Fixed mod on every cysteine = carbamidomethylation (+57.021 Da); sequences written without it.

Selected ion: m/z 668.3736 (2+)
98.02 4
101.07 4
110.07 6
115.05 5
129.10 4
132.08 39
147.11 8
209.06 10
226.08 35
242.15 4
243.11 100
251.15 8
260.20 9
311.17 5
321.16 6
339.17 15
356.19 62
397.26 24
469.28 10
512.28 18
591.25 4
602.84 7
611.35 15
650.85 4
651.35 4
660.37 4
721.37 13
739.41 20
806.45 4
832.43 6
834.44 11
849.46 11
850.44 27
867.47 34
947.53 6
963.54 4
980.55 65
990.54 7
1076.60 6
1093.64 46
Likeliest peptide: NQLLQQVDHLK (99%)
Modified residues: none; Elemental formula: C58H98N18O18; Precursor error: +1.5 ppm; Bond coverage: 9 of 10; Protein match: Transcription factor Maf (MAF, O75444); Protein positions: 321-331; Measured neutral mass: 1334.733 Da
Matched peaks:
  147.11 y1 +K
  260.20 y2 +L
  397.26 y3 +H
  512.28 y4 +D
  611.35 y5 +V
  739.41 y6 +Q
  867.47 y7 +Q
  980.55 y8 +L
  1093.64 y9 +L
  243.11 b2 +NQ
  356.19 b3 +L
  469.28 b4 +L
  129.10 y1-H2O
  849.46 y7-H2O
  850.44 y7-NH3
  1076.60 y9-NH3
  602.84 y10-NH3++
  226.08 b2-NH3
  339.17 b3-NH3
  806.45 b7-H2O
  242.15 internal QL
  251.15 internal HL
  101.07 immonium Q
  110.07 immonium H

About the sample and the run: Taxonomy: Homo sapiens. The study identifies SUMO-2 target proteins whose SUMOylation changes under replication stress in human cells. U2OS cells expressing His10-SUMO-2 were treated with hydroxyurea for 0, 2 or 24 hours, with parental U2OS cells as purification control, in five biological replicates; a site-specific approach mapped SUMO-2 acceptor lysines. Recorded for this sample: strain: U2OS; treatment: hydroxyurea; time: 24 h; extract: His10-SUMO-2 conjugate purification (denaturing). Protein cleavage by trypsin. Fragmented by HCD.